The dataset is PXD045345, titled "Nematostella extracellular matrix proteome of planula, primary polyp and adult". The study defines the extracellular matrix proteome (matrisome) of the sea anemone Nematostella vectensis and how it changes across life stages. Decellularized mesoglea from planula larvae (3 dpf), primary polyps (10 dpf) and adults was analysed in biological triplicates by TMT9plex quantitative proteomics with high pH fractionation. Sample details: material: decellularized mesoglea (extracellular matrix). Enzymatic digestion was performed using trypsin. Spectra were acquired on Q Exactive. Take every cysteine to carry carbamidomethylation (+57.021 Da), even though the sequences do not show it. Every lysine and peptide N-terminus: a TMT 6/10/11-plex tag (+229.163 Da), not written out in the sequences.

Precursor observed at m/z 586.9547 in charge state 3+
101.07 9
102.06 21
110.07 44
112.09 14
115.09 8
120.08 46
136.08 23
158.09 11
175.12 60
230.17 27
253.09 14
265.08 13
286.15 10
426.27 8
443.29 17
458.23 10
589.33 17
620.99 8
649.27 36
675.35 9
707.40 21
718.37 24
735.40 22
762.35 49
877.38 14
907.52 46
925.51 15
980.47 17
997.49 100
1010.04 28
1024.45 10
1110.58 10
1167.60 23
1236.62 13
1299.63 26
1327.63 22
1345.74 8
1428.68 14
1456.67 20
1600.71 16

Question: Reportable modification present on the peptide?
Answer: No.

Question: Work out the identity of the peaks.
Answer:
175.12	y1 +R
649.27	y5
762.35	y6 +L
877.38	y7 +D
1024.45	y8 +F
443.29	b2 +GR
735.40	b4 +YE
997.49	b6 +FD
1110.58	b7 +L
1167.60	b8 +G
1327.63	b9 +C
1456.67	b10 +E
158.09	y1-NH3
286.15	y2-NH3
426.27	b2-NH3
589.33	b3-NH3
718.37	b4-NH3
980.47	b6-NH3
707.40	a4
1299.63	a9
1428.68	a10
101.07	Imm-Q
102.06	Imm-E
112.09	Imm-R-NH3
120.08	Imm-F
136.08	Imm-Y
230.17	whole tag

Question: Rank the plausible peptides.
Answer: GRYEFDLGCEQR
Estimated probability: 99%
Could also be: none in contention

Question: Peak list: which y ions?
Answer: y1, y5, y6, y7 and y8.